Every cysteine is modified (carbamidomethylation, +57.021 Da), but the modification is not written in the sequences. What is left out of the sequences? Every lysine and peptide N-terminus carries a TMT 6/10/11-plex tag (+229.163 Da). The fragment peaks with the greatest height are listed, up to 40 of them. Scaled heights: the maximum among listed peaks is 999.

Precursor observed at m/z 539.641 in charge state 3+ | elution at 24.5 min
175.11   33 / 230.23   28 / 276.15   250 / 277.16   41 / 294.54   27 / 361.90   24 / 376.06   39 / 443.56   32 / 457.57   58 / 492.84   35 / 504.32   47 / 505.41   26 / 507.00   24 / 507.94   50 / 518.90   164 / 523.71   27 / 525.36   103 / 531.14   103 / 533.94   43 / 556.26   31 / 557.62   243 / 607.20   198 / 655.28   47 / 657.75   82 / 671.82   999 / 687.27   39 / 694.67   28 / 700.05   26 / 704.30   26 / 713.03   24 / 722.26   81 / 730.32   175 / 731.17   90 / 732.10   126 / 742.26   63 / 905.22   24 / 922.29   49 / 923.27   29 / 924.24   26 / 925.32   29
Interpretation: KYYAEVETR
Estimated confidence: very strong, 99%
Mods: only the fixed ones
Chemical formula: C68[13C]8H119N15[15N]2O21
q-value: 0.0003
Assigned peaks:
175.11,y1
276.15,y2
492.84,b4^2
504.32,y4
557.62,b5^2
607.20,b6^2
671.82,b7^2
704.30,y6
722.26,b8^2

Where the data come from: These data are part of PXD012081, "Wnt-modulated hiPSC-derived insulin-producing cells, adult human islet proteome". The sample is from Homo sapiens. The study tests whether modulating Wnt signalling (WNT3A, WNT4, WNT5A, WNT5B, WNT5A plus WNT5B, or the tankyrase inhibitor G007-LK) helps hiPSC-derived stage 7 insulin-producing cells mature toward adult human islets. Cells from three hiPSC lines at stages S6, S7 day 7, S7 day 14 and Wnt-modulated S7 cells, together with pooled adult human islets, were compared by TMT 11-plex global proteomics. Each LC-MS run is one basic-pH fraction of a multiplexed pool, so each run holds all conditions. Experimental condition: run type: fraction series; material: hiPSC-derived pancreatic endocrine cells and adult pancreatic islets (mixed in TMT pool); extract: basic pH reversed-phase peptide fraction. Digestion was done with trypsin. The spectra come from Orbitrap Fusion, and fragmentation was by CID. Expect fragment mass errors of up to 0.5 m/z.